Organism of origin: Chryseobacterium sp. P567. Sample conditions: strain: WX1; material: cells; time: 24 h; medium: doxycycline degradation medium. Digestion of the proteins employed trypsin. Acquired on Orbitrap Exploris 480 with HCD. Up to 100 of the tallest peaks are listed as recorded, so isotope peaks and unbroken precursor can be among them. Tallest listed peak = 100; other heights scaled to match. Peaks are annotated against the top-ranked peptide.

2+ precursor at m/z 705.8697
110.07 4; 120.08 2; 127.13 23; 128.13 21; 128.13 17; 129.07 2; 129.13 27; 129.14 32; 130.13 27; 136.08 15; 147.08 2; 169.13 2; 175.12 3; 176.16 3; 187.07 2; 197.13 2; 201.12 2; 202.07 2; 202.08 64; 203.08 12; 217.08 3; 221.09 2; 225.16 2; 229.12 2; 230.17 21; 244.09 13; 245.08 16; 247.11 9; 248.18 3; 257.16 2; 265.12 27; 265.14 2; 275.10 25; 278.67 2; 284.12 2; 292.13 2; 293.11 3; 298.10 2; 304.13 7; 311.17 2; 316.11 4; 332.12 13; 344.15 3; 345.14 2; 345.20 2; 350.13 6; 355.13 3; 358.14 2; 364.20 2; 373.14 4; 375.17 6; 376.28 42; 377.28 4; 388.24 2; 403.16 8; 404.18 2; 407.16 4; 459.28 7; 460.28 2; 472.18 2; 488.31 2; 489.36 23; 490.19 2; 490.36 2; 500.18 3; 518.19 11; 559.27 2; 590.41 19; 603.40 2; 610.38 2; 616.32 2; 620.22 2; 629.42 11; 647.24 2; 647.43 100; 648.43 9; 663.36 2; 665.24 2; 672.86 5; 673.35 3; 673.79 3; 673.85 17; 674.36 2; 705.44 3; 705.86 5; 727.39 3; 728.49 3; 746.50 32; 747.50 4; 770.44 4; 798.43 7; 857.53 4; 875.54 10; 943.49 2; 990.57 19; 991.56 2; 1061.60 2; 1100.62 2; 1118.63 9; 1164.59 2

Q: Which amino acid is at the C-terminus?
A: Residue: lysine (K).

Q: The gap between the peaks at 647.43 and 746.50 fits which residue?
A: The gap is 99.07, which matches valine (V), residue mass 99.07.

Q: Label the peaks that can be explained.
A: 376.28 y1 +K(tmt), 489.36 y2 +L, 590.41 y3 +T, 647.43 y4 +G, 746.50 y5 +V, 875.54 y6 +E, 990.57 y7 +D, 1061.60 y8 +A, 1118.63 y9 +G, 293.11 b2 +EY, 350.13 b3 +G, 665.24 b6 +ADE, 629.42 y4-H2O, 728.49 y5-H2O, 857.53 y6-H2O, 1100.62 y9-H2O, 275.10 b2-H2O, 332.12 b3-H2O, 403.16 b4-H2O, 518.19 b5-H2O, 647.24 b6-H2O, 265.12 a2, 129.07 internal-GA, 187.07 internal-AD, 201.12 internal-EV-CO, 217.08 internal-DE-CO, 221.09 internal-YG, 229.12 internal-EV, 244.09 internal-GAD, 245.08 internal-DE, 292.13 internal-YGA, 298.10 internal-ADE-H2O, 316.11 internal-ADE, 344.15 internal-DEV, 373.14 internal-GADE, 407.16 internal-YGAD, 136.08 immonium Y, 230.17 cleaved tag, 127.13 reporter ion, 128.13 reporter ion, 128.13 reporter ion, 129.13 reporter ion, 129.14 reporter ion, 130.13 reporter ion, 377.28 y1 iso1, 490.36 y2 iso1, 648.43 y4 iso1, 747.50 y5 iso1, 991.56 y7 iso1

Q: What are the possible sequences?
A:
#1 EYGADEVGTLK(tmt)	99%